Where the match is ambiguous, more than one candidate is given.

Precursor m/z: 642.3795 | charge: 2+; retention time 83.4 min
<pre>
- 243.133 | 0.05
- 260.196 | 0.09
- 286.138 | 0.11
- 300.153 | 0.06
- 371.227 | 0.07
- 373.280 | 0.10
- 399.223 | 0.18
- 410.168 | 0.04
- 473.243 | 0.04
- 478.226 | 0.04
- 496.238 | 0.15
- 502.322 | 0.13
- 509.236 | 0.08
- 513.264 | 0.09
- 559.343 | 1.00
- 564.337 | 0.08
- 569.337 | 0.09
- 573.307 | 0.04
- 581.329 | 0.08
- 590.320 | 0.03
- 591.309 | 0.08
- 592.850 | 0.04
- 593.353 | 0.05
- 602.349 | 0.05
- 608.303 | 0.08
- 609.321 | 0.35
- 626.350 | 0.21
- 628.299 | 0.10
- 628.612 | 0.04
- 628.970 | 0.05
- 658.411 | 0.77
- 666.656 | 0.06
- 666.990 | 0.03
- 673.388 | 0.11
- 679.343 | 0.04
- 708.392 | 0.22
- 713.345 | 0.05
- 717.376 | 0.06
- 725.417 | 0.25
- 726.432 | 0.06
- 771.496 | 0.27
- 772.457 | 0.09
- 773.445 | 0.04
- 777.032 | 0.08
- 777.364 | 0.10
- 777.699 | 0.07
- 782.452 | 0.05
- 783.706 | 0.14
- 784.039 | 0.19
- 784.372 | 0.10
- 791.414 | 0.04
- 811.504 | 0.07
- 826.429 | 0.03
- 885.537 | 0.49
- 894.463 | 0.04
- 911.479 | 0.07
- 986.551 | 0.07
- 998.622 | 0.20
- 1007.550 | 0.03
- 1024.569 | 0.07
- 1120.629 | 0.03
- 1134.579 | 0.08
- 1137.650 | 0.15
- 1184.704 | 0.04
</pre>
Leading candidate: VGELNLVGEIIK
P(correct): 99%
Not ruled out: none close
Molecular formula: C58H102N14O18 | Mass error: -4.1 ppm | Bonds covered: 11 of 11 | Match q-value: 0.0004 | Residues whose order the peaks leave open: none
Ions assigned:
| m/z | ion |
|---|---|
| 243.133 | internal-EL |
| 260.196 | y2 |
| 286.138 | b3 |
| 300.153 | internal-GEL |
| 371.227 | a4 |
| 373.280 | y3 |
| 399.223 | b4 |
| 496.238 | b5-NH3 |
| 502.322 | y4 |
| 513.264 | b5 |
| 559.343 | y5 |
| 564.337 | y10++ |
| 592.850 | y11++ |
| 593.353 | y11++ isotope |
| 609.321 | b6-NH3 |
| 626.350 | b6 |
| 658.411 | y6 |
| 708.392 | b7-NH3 |
| 725.417 | b7 |
| 771.496 | y7 |
| 885.537 | y8 |
| 894.463 | b9-NH3 |
| 911.479 | b9 |
| 998.622 | y9 |
| 1024.569 | b10 |
| 1120.629 | b11-NH3 |
| 1137.650 | b11 |

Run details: Enzyme: trypsin. Precursors were fragmented using CID; instrument: LTQ Orbitrap Velos.